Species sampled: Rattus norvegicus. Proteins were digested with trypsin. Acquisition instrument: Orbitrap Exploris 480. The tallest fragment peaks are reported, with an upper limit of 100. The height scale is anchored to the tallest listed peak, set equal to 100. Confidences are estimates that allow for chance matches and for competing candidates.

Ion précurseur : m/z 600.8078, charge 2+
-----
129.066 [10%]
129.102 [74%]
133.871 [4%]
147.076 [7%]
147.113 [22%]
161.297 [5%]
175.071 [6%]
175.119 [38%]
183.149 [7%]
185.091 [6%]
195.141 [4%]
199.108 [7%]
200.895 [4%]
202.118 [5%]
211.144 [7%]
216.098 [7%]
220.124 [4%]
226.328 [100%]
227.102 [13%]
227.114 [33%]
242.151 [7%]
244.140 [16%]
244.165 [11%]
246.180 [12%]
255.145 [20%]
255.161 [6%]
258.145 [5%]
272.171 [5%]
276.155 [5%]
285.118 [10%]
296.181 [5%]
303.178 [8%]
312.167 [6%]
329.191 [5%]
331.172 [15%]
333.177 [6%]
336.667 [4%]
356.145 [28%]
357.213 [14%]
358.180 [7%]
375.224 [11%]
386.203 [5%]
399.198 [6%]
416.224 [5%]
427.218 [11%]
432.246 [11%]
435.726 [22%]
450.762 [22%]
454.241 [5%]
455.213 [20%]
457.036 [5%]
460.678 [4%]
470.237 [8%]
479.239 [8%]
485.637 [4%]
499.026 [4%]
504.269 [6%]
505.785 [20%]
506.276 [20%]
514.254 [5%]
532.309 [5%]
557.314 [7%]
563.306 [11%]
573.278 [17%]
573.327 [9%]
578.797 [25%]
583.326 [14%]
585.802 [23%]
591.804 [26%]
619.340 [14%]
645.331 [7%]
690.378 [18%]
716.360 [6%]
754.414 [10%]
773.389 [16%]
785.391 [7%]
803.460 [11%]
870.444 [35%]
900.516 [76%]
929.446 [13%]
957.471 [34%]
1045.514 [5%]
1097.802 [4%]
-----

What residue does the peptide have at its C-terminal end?
Arginine (R)

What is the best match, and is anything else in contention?
- SRSPGATQSGPR - 0.99

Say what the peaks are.
175.12 = y1; 227.11 = b2-NH3; 244.14 = b2; 255.15 = y2-NH3; 272.17 = y2; 303.18 = a3; 312.17 = y3-NH3; 329.19 = y3; 331.17 = b3; 399.20 = y4-NH3; 416.22 = y4; 427.22 = y9-NH3 2+; 435.73 = y9 2+; 470.24 = y10-H2O 2+; 479.24 = y10 2+; 591.80 = prec-H2O 2+; 645.33 = y6; 716.36 = y7; 773.39 = y8; 785.39 = b8; 870.44 = y9; 929.45 = b10; 957.47 = y10

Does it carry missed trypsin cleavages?
1: after R2.

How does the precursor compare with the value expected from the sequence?
The theoretical value, m/z 600.8076, yields a relative error of +0.3 ppm.

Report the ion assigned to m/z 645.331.
The peak at m/z 645.331 belongs to y6, i.e. the last 6 residues (TQSGPR), charge 1+.

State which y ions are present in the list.
y1, y2, y3, y4, y6, y7, y8, y9 and y10.